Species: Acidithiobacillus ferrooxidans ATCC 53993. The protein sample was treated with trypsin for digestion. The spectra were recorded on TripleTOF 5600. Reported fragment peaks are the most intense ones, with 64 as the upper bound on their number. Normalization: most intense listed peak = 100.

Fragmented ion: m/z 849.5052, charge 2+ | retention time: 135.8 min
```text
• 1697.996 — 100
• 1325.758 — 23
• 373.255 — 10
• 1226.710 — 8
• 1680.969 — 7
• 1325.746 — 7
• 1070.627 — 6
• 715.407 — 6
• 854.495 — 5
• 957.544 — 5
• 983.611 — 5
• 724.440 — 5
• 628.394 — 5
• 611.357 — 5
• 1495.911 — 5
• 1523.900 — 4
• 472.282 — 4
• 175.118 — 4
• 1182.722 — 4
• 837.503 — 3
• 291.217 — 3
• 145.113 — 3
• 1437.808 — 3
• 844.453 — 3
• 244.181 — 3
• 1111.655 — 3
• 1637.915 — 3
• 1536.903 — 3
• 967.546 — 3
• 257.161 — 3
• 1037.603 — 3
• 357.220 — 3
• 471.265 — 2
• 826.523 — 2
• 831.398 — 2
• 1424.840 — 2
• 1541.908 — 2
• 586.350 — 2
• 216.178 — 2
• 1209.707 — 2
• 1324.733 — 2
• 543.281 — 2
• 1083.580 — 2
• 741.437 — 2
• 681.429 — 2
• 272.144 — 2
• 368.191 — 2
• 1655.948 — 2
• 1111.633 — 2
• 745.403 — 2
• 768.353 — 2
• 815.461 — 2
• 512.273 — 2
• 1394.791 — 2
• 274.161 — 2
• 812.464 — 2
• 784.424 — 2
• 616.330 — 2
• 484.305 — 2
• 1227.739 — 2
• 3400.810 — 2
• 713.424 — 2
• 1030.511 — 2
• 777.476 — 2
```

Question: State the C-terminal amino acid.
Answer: It is arginine (R).

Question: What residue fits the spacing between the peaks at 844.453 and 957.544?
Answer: The gap amounts to 113.091; the matching residue is leucine or isoleucine (L/I) at residue mass 113.084.

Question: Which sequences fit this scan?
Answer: [iTRAQ4plex]-VIDRLIEAGVDVVR (very high)

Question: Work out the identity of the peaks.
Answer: 175.118 is y1+; 244.181 is b1+; 257.161 is y2-NH3+; 373.255 is y3+; 471.265 is y4-NH3+; 472.282 is b3+; 611.357 is b4-NH3+; 628.394 is b4+; 715.407 is y7+; 724.440 is b5-NH3+; 844.453 is y8+; 957.544 is y9+; 983.611 is b7+; 1037.603 is b8-NH3+; 1070.627 is y10+; 1111.655 is b9+; 1209.707 is y11-NH3+; 1226.710 is y11+; 1324.733 is y12-NH3+; 1325.758 is b11+; 1424.840 is b12+; 1437.808 is y13-NH3+; 1523.900 is b13+

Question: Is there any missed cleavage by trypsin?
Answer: 1 found, after R4.

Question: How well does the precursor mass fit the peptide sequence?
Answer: The calculated m/z is 849.5052, so the error is +0.1 ppm.